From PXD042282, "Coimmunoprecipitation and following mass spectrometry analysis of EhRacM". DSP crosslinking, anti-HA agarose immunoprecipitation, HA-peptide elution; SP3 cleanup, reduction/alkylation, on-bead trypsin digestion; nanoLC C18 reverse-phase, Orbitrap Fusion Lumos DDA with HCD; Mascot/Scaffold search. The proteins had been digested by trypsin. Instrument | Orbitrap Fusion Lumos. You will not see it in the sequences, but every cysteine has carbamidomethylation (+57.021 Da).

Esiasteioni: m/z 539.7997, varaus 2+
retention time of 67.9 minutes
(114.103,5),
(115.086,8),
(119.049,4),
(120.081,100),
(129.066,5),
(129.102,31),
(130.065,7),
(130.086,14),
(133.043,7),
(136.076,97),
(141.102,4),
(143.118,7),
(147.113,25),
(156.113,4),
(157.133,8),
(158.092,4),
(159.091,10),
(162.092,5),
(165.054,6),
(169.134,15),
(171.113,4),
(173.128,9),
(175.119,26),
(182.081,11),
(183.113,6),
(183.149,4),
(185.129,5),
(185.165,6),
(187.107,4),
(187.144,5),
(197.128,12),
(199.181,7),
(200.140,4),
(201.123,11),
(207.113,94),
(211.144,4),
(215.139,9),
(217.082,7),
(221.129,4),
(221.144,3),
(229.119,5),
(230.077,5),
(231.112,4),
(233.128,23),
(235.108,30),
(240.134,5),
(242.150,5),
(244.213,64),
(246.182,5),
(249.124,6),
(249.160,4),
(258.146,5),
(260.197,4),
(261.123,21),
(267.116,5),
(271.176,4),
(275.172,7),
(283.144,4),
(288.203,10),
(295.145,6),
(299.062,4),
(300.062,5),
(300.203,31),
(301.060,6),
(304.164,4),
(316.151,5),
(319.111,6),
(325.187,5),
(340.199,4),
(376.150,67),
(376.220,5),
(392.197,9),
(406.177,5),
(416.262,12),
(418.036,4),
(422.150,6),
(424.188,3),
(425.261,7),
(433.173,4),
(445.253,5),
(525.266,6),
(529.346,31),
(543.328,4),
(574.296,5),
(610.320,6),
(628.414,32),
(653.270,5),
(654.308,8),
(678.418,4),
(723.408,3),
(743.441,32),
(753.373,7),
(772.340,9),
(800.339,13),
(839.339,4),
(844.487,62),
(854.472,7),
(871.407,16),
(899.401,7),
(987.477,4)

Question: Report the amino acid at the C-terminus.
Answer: Arginine, i.e. R.

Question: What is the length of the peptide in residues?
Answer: 9 residues long.

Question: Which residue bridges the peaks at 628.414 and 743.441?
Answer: The match is aspartate (D): gap 115.027, residue mass 115.027.

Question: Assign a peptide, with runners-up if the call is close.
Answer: SFTDVLQIR
Confidence in the match: confident

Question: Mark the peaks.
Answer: immonium F = 120.081, y1-NH3 = 158.092, y1 = 175.119, a2 = 207.113, b2 = 235.108, y2-NH3 = 271.176, y2 = 288.203, internal-TDV = 316.151, y3 = 416.262, b4-H2O = 433.173, y4 = 529.346, y5 = 628.414, y6 = 743.441, y7 = 844.487

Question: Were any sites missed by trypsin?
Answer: It has none.

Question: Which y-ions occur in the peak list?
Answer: y1, y2, y3, y4, y5, y6 and y7.

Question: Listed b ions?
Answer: b2.